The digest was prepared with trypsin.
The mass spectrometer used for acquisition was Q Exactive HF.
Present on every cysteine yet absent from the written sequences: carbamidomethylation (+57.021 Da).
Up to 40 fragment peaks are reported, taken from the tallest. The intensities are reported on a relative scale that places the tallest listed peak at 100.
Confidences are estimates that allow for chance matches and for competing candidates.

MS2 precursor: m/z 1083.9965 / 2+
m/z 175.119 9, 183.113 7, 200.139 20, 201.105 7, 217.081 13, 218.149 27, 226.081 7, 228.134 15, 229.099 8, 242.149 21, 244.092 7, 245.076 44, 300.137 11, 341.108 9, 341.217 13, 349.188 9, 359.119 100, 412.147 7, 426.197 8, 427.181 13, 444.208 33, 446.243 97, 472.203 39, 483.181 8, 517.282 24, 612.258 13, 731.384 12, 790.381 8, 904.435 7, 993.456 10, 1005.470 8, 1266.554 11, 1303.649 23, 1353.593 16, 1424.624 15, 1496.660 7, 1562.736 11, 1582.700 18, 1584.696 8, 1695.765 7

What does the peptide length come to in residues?
Residues: 20.

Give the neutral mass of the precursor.
2165.978 Da; that is (m/z − 1.00728) times 2.

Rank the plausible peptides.
EDNIISAASCTTNCLAPMAK [confident]

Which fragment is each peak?
200.139 [y2-H2O] | 201.105 [int(PM-CO)] | 217.081 [a2] | 218.149 [y2] | 228.134 [int(NI)] | 229.099 [int(PM)] | 245.076 [b2] | 300.137 [int(APM)] | 341.108 [b3-H2O] | 341.217 [int(NII)] | 349.188 [y3] | 359.119 [b3] | 444.208 [a4] | 446.243 [y4] | 472.203 [b4] | 517.282 [y5] | 790.381 [y7] | 904.435 [y8] | 1005.470 [y9] | 1266.554 [y11] | 1353.593 [y12] | 1424.624 [y13] | 1582.700 [y15] | 1695.765 [y16]